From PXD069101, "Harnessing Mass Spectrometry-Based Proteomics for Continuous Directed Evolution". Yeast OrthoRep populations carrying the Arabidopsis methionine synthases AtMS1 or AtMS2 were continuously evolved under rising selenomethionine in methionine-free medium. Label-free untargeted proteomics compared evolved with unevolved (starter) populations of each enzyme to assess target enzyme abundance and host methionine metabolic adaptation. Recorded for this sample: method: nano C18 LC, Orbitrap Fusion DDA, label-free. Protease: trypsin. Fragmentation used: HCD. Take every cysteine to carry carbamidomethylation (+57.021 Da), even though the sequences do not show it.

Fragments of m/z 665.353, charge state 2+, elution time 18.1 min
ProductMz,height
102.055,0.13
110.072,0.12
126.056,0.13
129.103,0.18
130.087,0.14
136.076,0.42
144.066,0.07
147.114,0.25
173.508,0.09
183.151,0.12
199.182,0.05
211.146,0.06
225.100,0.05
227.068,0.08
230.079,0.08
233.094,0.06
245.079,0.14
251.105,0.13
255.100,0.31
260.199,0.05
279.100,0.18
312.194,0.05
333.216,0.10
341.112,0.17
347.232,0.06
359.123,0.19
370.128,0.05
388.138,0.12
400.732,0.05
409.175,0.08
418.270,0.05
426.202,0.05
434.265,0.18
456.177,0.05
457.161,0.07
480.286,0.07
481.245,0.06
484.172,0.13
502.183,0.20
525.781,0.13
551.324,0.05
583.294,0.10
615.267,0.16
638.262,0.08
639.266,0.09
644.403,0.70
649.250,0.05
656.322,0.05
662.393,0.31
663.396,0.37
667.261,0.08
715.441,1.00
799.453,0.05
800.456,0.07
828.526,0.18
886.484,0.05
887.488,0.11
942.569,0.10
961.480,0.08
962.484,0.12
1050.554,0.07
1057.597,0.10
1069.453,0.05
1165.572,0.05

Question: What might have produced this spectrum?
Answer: [+42.0106]-TEDNIAPITSVK
How sure: 99%

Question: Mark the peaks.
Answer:
102.055,immonium E
129.103,y1-H2O
130.087,y1-NH3
144.066,b1
147.114,y1
183.151,internal PI-CO
211.146,internal PI
227.068,internal ED-H2O
230.079,internal DN
245.079,internal ED
255.100,b2-H2O
312.194,internal PIT
333.216,y3
341.112,internal EDN-H2O
359.123,internal EDN
370.128,b3-H2O
388.138,b3
434.265,y4
484.172,b4-H2O
502.183,b4
615.267,b5
644.403,y6
715.441,y7
828.526,y8
942.569,y9
1057.597,y10

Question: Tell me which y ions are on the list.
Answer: y1, y3, y4, y6, y7, y8, y9 and y10.